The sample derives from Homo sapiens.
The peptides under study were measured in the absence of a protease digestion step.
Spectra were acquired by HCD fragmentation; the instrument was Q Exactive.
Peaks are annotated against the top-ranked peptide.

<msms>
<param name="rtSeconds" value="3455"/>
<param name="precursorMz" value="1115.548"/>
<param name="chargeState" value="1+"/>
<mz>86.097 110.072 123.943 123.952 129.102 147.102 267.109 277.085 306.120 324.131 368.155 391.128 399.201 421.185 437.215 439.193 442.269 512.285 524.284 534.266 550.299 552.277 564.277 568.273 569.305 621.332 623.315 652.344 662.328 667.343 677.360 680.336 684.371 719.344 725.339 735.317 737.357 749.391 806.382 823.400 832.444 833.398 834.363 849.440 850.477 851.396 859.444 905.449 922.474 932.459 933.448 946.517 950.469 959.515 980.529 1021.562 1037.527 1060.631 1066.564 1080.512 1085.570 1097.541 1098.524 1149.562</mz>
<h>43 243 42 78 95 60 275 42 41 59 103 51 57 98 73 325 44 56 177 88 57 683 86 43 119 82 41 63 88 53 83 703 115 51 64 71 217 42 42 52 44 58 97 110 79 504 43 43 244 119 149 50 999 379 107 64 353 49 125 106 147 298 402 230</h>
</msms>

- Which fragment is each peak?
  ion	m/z
y5	564.277
y6	677.360
y8	849.440
b2	267.109
b3	368.155
b4	439.193
b5	552.277
b6	680.336
b7	737.357
b8	851.396
b9	950.469
b5-H2O	534.266
b6-H2O	662.328
b7-H2O	719.344
b9-H2O	932.459
b9-NH3	933.448
a5	524.284
a6	652.344
a8	823.400
a9	922.474
p-H2O	1097.541
p-NH3	1098.524
internal QGNV	399.201
imm(L/I)	86.097
imm(H)	110.072

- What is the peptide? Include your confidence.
  HETALQGNVF, probability 99%